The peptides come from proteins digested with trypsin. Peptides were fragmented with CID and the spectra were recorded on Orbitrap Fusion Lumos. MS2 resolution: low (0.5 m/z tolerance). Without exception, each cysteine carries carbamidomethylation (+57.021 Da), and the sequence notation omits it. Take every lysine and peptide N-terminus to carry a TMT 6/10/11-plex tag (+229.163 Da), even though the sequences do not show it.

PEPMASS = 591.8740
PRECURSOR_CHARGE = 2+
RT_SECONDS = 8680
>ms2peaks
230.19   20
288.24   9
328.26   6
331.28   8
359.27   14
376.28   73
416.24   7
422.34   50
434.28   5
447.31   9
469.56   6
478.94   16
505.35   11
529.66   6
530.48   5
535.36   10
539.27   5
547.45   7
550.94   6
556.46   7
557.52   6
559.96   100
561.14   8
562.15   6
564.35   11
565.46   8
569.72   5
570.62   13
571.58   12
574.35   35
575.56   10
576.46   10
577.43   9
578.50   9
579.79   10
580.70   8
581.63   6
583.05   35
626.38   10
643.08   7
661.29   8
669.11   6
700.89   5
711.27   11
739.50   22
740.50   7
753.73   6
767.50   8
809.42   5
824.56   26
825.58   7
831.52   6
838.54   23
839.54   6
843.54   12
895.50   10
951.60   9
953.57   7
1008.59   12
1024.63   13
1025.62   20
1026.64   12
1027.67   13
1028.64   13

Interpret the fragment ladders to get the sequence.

The precursor ion at m/z 591.8740 carries charge 2+, so its neutral mass is 1181.733 Da.

The b-ion series, read from the N-terminus, with a start of 1.007 (one proton):
b1 359.27: +358.26 = E with the terminal +229.16
b2 416.24: +56.97 = G
b4 626.38: +210.14 = tentatively L/I + P, order unknown
b5 739.50: +113.12 = L/I
b6 838.54: +99.04 = V
b7 951.60: +113.06 = L/I
b8 1008.59: +56.99 = G
What is left from the last b ion to MH+ less water: 156.14 = R

These steps get as far as EG<210.14>LVLGR, leaving the gaps open. Any L could be I.

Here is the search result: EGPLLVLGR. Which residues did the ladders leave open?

210.14: PL, 210.137 by calculation
Calculated mass 1181.733 Da; observed 1181.733 Da.

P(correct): 99%
Explained peaks:
  328.26 y3-NH3
  331.28 a1
  359.27 b1
  416.24 b2
  583.05 parent-H2O++
  626.38 b4
  739.50 b5
  740.50 b5 M+1
  767.50 y7
  824.56 y8
  825.58 y8 M+1
  838.54 b6
  839.54 b6 M+1
  951.60 b7
  1008.59 b8